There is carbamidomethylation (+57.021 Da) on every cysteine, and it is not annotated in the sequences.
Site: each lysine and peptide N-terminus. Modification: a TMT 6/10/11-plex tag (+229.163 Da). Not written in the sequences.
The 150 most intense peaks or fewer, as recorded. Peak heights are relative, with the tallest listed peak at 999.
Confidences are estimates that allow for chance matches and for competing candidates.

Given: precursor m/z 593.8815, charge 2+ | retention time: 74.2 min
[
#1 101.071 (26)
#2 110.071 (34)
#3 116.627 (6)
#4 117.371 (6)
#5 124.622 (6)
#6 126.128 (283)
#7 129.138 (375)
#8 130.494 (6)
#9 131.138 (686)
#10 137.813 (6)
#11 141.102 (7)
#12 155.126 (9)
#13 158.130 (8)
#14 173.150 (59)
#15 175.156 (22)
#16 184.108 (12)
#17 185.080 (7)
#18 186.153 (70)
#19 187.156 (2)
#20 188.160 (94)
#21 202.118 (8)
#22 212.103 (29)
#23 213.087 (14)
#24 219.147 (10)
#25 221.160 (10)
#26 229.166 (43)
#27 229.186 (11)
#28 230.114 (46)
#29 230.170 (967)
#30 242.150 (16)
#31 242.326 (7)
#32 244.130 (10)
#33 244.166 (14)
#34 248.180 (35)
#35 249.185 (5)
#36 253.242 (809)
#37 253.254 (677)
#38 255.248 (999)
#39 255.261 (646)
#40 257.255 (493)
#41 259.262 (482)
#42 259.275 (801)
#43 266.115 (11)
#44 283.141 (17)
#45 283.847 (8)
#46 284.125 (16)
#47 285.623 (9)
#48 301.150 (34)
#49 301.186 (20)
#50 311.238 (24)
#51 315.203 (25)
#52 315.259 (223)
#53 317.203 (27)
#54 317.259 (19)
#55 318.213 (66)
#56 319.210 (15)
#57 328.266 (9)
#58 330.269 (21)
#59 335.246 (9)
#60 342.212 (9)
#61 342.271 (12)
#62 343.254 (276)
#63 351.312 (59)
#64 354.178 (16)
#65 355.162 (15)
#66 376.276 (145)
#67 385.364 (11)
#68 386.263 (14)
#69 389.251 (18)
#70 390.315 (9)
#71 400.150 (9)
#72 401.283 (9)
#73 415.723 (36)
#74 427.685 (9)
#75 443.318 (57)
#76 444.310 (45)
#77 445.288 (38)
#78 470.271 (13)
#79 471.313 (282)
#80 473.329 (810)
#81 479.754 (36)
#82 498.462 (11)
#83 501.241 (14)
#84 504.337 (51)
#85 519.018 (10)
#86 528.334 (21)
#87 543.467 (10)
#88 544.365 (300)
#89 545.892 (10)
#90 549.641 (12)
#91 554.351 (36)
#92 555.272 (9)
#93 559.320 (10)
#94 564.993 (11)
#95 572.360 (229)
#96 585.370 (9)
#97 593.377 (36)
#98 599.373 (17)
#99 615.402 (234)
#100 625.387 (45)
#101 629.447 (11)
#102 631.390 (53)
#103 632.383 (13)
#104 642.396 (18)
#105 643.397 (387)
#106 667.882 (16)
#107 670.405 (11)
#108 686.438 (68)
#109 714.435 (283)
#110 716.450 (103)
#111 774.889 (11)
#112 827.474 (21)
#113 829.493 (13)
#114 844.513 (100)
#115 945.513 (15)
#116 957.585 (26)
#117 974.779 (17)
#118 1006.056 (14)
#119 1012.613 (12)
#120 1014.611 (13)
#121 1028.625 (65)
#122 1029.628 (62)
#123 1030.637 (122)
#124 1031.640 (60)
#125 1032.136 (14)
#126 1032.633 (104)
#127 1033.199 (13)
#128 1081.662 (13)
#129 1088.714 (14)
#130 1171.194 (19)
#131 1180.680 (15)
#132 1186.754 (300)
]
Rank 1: LQTAAPK - almost certain
Modified residues: only the fixed ones | Theoretical neutral mass: 1185.7487 Da | Precursor error: -0.2 ppm | Bond coverage: 6 of 6 | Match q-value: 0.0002
Explained peaks: 101.071 Q immonium, 126.128 reporter, 129.138 reporter, 131.138 reporter, 230.170 tag ion, 244.130 int TAA, 283.141 int QTA-H2O, 301.150 int QTA, 315.259 a1, 343.254 b1, 376.276 y1, 443.318 a2, 471.313 b2, 473.329 y2, 544.365 y3, 554.351 b3-H2O, 572.360 b3, 585.370 precursor-NH3^2, 615.402 y4, 625.387 b4-H2O, 643.397 b4, 686.438 a5, 714.435 b5, 716.450 y5, 827.474 y6-NH3, 844.513 y6, 1186.754 precursor

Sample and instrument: Species sampled: Mytilus galloprovincialis. Recorded for this sample: material: oocytes; multiplexed conditions: seawater control, DMSO 1.5 M, ethylene glycol 1.5 M, each cryoprotectant with flash freezing or monitored slow freezing; fraction: 6. Protease used: trypsin. Instrument used: LTQ Orbitrap Elite.